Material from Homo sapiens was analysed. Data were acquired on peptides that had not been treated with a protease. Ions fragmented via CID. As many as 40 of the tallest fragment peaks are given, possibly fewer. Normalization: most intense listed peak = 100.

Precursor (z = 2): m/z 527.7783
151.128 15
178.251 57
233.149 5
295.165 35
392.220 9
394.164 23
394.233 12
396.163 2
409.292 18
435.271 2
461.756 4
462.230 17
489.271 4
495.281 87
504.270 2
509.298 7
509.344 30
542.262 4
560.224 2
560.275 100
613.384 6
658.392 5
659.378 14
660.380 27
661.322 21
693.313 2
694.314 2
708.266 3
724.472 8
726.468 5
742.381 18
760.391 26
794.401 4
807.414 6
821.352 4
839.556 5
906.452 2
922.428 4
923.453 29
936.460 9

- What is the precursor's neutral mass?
  M = (m/z − 1.00728) × 2 = 1053.542 Da.

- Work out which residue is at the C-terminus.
  It is leucine or isoleucine (L/I).

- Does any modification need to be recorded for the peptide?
  Yes, namely oxidation on M3.

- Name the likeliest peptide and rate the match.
  ALM(+15.99)EVTVYL [confident, 99%]

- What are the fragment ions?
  {"295.165": "y2", "394.233": "y3", "495.281": "y4", "560.275": "b5", "661.322": "b6", "760.391": "b7", "923.453": "b8", "542.262": "b5-H2O", "742.381": "b7-H2O"}

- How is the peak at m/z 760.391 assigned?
  The peak at m/z 760.391 belongs to b7, i.e. the first 7 residues (ALMEVTV), charge 1+.

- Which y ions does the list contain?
  y2, y3 and y4.

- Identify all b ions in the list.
  b5, b6, b7 and b8.

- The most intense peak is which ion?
  The ion observed at m/z 560.275 is b5. It represents the first 5 residues (ALMEV), charge 1+.